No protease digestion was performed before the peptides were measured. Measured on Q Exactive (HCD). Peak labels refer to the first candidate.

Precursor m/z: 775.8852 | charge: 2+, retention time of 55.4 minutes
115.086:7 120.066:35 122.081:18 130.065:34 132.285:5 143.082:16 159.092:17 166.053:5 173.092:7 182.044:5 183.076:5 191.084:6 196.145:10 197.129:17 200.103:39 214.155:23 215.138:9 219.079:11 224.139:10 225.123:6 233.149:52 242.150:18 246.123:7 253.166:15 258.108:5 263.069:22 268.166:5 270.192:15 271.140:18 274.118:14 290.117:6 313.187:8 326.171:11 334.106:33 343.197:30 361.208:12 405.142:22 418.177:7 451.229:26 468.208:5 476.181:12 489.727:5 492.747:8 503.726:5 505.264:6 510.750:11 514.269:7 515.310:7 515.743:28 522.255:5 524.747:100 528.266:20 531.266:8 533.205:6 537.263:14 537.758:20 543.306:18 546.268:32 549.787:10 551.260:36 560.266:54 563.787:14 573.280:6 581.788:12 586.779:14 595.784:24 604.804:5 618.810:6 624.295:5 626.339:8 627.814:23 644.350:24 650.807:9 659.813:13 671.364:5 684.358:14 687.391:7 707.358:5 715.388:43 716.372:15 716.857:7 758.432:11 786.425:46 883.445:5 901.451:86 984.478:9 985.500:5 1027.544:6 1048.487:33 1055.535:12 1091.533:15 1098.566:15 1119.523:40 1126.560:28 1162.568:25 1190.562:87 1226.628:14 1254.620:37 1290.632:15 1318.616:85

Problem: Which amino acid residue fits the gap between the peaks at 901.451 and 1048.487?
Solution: Gap of 147.036 observed, consistent with residue mass 147.035 for methionine (M) with oxidation.

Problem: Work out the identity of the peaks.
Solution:
120.066 y1
233.149 y2
361.208 y3
270.192 b2
543.306 b4
644.350 b5
715.388 b6
786.425 b7
901.451 b8
451.229 b8++
1048.487 b9
524.747 b9++
1119.523 b10
560.266 b10++
1190.562 b11
595.784 b11++
1318.616 b12
659.813 b12++
215.138 y2-H2O
343.197 y3-H2O
253.166 b2-NH3
626.339 b5-H2O
883.445 b8-H2O
515.743 b9-H2O++
551.260 b10-H2O++
1126.560 b11-CH4SO
586.779 b11-H2O++
1254.620 b12-CH4SO
650.807 b12-H2O++
515.310 a4
687.391 a6
758.432 a7
1091.533 a10
1162.568 a11
1290.632 a12
115.086 int AA-CO
143.082 int AA
173.092 int TA
191.084 int M(ox)A-CO
200.103 int AQ
214.155 int QI-CO
219.079 int M(ox)A
242.150 int QI
246.123 int SW-CO
258.108 int AAD
263.069 int DM(ox)
271.140 int AAQ
274.118 int SW
290.117 int M(ox)AA
313.187 int AQI
334.106 int ADM(ox)
405.142 int AADM(ox)
418.177 int M(ox)AAQ
531.266 int RSWT
159.092 immonium W

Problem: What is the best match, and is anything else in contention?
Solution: LRSWTAADM(ox)AAQIT (prob. 0.99)